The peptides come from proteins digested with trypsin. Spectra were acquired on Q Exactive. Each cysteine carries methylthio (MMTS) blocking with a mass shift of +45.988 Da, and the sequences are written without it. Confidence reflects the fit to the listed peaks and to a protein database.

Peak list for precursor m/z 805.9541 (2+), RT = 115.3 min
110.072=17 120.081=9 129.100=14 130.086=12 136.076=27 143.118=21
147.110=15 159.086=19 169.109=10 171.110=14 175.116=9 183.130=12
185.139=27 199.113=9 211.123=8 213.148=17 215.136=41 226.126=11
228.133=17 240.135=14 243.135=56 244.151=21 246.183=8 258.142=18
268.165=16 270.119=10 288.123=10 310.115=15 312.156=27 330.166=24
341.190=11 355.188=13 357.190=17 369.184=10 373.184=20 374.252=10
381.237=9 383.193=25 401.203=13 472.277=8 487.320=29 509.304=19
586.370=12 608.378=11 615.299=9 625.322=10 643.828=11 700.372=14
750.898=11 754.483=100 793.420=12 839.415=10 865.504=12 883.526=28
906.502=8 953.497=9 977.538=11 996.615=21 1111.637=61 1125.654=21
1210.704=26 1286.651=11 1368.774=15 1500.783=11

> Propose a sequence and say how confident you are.
1) LESAVDLEPAVLQVK (prob. 99%)

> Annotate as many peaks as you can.
y1-NH3 at 130.086 | QV internal at 228.133 | b2 at 243.135 | y2 at 246.183 | PAV internal at 268.165 | b3-H2O at 312.156 | b3 at 330.166 | b4-H2O at 383.193 | b4 at 401.203 | y4 at 487.320 | PAVLQV internal at 608.378 | b6 at 615.299 | y7 at 754.483 | b8-H2O at 839.415 | y8 at 883.526 | y9 at 996.615 | y10 at 1111.637 | y11 at 1210.704 | y13 at 1368.774